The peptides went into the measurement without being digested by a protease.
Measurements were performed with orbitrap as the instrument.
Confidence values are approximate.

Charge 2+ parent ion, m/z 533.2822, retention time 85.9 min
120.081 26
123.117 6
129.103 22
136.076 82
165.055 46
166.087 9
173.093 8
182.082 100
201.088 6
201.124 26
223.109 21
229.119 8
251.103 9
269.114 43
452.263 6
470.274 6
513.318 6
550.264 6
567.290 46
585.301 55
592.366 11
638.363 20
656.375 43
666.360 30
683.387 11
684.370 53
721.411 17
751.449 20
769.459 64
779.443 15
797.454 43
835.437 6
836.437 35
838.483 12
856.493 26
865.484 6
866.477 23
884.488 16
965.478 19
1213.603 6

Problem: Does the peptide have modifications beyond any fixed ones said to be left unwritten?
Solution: None.

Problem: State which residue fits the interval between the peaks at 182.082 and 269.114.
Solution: A residue mass of 87.032, that of serine (S), matches the observed gap of 87.032.

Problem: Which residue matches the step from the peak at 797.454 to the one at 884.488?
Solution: For a gap of 87.034, the match is serine (S), with residue mass 87.032.

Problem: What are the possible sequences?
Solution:
1) EALRDVLSY (secure, 99%)

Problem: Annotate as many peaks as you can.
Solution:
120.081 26 ?
123.117 6 ?
129.103 22 ?
136.076 82 immonium Y
165.055 46 ?
166.087 9 ?
173.093 8 a2
182.082 100 y1
201.088 6 b2
201.124 26 internal LS
223.109 21 ?
229.119 8 ?
251.103 9 y2-H2O
269.114 43 y2
452.263 6 b4-H2O
470.274 6 b4
513.318 6 ?
550.264 6 ?
567.290 46 b5-H2O
585.301 55 b5
592.366 11 ?
638.363 20 ?
656.375 43 a6
666.360 30 b6-H2O
683.387 11 ?
684.370 53 b6
721.411 17 ?
751.449 20 ?
769.459 64 a7
779.443 15 b7-H2O
797.454 43 b7
835.437 6 ?
836.437 35 ?
838.483 12 ?
856.493 26 a8
865.484 6 y7
866.477 23 b8-H2O
884.488 16 b8
965.478 19 ?
1213.603 6 ?

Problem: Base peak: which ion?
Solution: The ion at m/z 182.082 is y1, corresponding to the last residue (Y), charge 1+.